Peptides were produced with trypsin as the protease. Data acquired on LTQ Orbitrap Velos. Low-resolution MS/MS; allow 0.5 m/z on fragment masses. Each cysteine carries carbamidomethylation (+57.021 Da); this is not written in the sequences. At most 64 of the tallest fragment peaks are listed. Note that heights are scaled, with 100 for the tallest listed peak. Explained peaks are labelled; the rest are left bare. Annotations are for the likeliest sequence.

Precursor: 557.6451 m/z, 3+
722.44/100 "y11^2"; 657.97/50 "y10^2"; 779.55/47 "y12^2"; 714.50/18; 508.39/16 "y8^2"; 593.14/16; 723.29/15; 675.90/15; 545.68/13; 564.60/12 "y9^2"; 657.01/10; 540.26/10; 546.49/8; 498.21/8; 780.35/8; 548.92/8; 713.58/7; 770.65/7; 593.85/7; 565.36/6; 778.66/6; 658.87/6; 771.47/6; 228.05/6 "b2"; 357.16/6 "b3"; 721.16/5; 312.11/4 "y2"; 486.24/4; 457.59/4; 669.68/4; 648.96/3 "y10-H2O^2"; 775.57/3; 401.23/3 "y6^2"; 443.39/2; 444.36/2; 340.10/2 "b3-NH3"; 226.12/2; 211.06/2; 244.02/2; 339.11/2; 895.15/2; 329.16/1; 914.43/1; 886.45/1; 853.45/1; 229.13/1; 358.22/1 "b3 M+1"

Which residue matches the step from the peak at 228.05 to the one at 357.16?
Peak-to-peak difference 129.11; matches glutamate (E), residue mass 129.04.

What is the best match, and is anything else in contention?
INEWLTLVEK[Label:2H(4)]EMR[Label:13C(6)], high, 99%

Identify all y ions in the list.
y2, y6, y8, y9, y10, y11 and y12.

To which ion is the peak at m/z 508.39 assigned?
The ion at m/z 508.39 is y8^2, corresponding to the last 8 residues (TLVEKEMR), charge 2+.

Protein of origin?
Cytoplasmic dynein 1 heavy chain 1 (DYNC1H1, Q14204), residues 1698 to 1710.

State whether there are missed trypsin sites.
None present.